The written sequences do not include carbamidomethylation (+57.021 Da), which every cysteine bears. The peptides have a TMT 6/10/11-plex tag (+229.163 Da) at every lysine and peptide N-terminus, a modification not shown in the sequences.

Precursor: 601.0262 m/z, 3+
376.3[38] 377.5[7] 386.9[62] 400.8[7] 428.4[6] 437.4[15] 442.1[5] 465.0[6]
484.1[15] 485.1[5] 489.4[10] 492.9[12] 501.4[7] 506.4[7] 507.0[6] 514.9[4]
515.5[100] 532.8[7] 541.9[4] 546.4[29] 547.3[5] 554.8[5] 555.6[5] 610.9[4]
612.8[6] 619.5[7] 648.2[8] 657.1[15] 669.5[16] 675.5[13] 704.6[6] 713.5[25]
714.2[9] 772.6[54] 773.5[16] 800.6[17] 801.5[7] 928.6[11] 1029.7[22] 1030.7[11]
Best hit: VLLGGMQTPEGLK, 0.99
Calculated mass: 1800.0585 Da
Error: -1.0 ppm
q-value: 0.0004
Residues the ladder does not order: V1-L3
Peak assignments: [(376.3, "y1"), (377.5, "y1 iso1"), (386.9, "y5^2"), (400.8, "b6^2"), (428.4, "y6-H2O^2"), (437.4, "y6^2"), (465.0, "b7^2"), (489.4, "y2"), (501.4, "y7^2"), (506.4, "b8-H2O^2"), (515.5, "b8^2"), (546.4, "y3"), (547.3, "y3 iso1"), (554.8, "b9-H2O^2"), (555.6, "b3"), (619.5, "b10-H2O^2"), (657.1, "b11^2"), (669.5, "b5"), (675.5, "y4"), (704.6, "b12-H2O^2"), (713.5, "b12^2"), (772.6, "y5"), (773.5, "y5 iso1"), (800.6, "b6"), (801.5, "b6 iso1"), (928.6, "b7"), (1029.7, "b8"), (1030.7, "b8 iso1")]

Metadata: The biological source of the sample is Pelagomonas calceolata. Sample details: strain: CCMP1756; material: cells; medium: Aquil synthetic seawater; mixed conditions: iron replete, deplete and resupply at high and low light, day and night, plus pooled reference; fraction: 9. The protease here was trypsin. The fragmentation method was CID, and the measurements were made on LTQ Orbitrap Velos. MS2 resolution: low (0.5 m/z tolerance).